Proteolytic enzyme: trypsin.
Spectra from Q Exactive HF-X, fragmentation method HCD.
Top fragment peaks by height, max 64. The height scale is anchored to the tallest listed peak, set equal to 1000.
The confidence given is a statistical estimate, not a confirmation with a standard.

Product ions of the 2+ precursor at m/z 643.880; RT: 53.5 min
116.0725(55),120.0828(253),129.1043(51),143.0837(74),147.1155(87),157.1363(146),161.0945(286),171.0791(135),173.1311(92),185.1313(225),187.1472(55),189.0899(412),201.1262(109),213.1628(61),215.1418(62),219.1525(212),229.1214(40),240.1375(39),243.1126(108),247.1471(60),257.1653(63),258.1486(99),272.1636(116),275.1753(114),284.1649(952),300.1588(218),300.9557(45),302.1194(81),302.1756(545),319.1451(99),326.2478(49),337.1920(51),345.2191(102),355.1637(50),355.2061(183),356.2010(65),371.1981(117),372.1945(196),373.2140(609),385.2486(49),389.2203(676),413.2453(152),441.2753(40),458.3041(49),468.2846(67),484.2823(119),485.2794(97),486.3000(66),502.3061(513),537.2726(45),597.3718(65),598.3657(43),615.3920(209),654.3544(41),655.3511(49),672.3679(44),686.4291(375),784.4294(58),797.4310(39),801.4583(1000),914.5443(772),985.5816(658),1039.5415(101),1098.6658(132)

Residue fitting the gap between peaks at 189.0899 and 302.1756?
The spacing of 113.0857 matches leucine or isoleucine (L/I), whose residue mass is 113.0841.

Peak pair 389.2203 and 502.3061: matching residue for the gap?
The step is 113.0858; leucine or isoleucine (L/I) has residue mass 113.0841 and matches it.

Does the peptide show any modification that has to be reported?
No modification to report.

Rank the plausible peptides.
TSLAIDAIINQK
Conf.: 0.99

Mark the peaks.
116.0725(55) ?,120.0828(253) ?,129.1043(51) y1-H2O,143.0837(74) ?,147.1155(87) y1,157.1363(146) internal-LA-CO,161.0945(286) a2,171.0791(135) b2-H2O,173.1311(92) internal-SL-CO,185.1313(225) internal-LA,187.1472(55) ?,189.0899(412) b2,201.1262(109) internal-SL,213.1628(61) ?,215.1418(62) ?,219.1525(212) ?,229.1214(40) internal-ID,240.1375(39) ?,243.1126(108) internal-NQ,247.1471(60) ?,257.1653(63) y2-H2O,258.1486(99) y2-NH3,272.1636(116) internal-SLA,275.1753(114) y2,284.1649(952) b3-H2O,300.1588(218) internal-AID,300.9557(45) ?,302.1194(81) ?,302.1756(545) b3,319.1451(99) ?,326.2478(49) ?,337.1920(51) ?,345.2191(102) a4,355.1637(50) ?,355.2061(183) b4-H2O,356.2010(65) internal-INQ,371.1981(117) internal-AIDA,372.1945(196) y3-NH3,373.2140(609) b4,385.2486(49) internal-SLAI,389.2203(676) y3,413.2453(152) internal-LAID,441.2753(40) ?,458.3041(49) a5,468.2846(67) b5-H2O,484.2823(119) ?,485.2794(97) y4-NH3,486.3000(66) b5,502.3061(513) y4,537.2726(45) ?,597.3718(65) ?,598.3657(43) y5-NH3,615.3920(209) y5,654.3544(41) b7-H2O,655.3511(49) ?,672.3679(44) b7,686.4291(375) y6,784.4294(58) y7-NH3,797.4310(39) ?,801.4583(1000) y7,914.5443(772) y8,985.5816(658) y9,1039.5415(101) ?,1098.6658(132) y10

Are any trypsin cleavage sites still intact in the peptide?
Zero missed sites.

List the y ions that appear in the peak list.
y1, y2, y3, y4, y5, y6, y7, y8, y9 and y10.

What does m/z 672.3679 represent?
m/z 672.3679 is labelled b7, which refers to the first 7 residues (TSLAIDA), charge 1+.

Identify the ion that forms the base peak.
The ion at m/z 801.4583 is y7, corresponding to the last 7 residues (DAIINQK), charge 1+.